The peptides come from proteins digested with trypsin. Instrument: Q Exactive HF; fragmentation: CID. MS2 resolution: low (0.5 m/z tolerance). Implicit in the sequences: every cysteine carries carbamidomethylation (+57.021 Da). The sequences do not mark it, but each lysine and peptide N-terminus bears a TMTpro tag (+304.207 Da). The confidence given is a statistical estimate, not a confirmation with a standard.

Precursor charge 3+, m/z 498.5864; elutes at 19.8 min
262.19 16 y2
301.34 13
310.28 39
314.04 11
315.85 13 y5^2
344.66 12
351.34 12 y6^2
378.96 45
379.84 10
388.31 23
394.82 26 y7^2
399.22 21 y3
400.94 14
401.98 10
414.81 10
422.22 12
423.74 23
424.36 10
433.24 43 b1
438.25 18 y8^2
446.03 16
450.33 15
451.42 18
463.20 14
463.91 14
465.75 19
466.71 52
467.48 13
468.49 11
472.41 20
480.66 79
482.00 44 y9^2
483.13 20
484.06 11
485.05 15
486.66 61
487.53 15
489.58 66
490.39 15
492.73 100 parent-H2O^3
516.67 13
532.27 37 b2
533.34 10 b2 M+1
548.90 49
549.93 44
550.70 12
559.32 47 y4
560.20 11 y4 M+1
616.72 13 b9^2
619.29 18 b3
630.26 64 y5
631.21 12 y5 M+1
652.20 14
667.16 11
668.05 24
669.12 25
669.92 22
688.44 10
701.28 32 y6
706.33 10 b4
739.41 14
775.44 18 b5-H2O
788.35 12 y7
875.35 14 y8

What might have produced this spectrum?
QVSSSAACHSR (0.99)

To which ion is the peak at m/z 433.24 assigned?
m/z 433.24 is labelled b1, which refers to the first residue (Q), charge 1+.

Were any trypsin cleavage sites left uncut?
There are none.